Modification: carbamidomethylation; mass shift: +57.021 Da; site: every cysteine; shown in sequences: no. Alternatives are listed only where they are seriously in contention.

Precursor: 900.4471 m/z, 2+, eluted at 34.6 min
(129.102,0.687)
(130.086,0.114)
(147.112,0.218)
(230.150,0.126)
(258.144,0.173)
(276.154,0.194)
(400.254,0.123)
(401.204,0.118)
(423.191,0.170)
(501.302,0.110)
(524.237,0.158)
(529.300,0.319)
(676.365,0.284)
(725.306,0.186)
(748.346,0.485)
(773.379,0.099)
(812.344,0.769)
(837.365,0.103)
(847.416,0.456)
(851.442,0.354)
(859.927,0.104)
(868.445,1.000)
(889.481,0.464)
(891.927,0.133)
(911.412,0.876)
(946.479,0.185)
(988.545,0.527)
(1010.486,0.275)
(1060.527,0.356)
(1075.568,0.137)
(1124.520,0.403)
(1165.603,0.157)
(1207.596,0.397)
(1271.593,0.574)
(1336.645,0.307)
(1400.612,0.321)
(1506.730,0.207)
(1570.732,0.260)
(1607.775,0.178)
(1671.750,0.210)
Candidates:
- KTGLEFNVVSSNTM[Oxidation]EK (99%)
Modifications: oxidation on M14; Molecular formula: C76H126N20O28S; Theoretical neutral mass: 1798.8771 Da; Mass error: +1.4 ppm; Backbone bonds with an ion: 12 of 15; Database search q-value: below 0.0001; Observed mass: 1798.880 Da; Order not fixed by the main ion series: K1-T2, G3-L4, S11-N12
Fragment assignments:
129.10 → y1-H2O+
130.09 → y1-NH3+
147.11 → y1+
230.15 → b2+
258.14 → y2-H2O+
276.15 → y2+
400.25 → b4+
401.20 → int(TGLE)
423.19 → y3+
501.30 → a5+
524.24 → y4+
529.30 → b5+
676.37 → b6+
725.31 → y6+
748.35 → y13-H2O++
773.38 → b7-NH3+
812.34 → y7+
847.42 → y8-CH4SO+
868.45 → p-CH4SO++
889.48 → b8+
891.93 → p-NH3++
911.41 → y8+
946.48 → y9-CH4SO+
988.55 → b9+
1010.49 → y9+
1060.53 → y10-CH4SO+
1075.57 → b10+
1124.52 → y10+
1207.60 → y11-CH4SO+
1271.59 → y11+
1400.61 → y12+
1506.73 → b14-H2O+
1570.73 → y14+

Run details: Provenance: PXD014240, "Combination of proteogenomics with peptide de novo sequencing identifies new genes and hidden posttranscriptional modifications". The material is from Sordaria macrospora. The sample: strain: R19027 (wild type); genotype: wild type; genome: PRJNA391581; material: mycelium; time: 7 days; medium: BMM liquid medium; method: trypsin digestion, pH 8. Enzymatic digestion was performed using trypsin.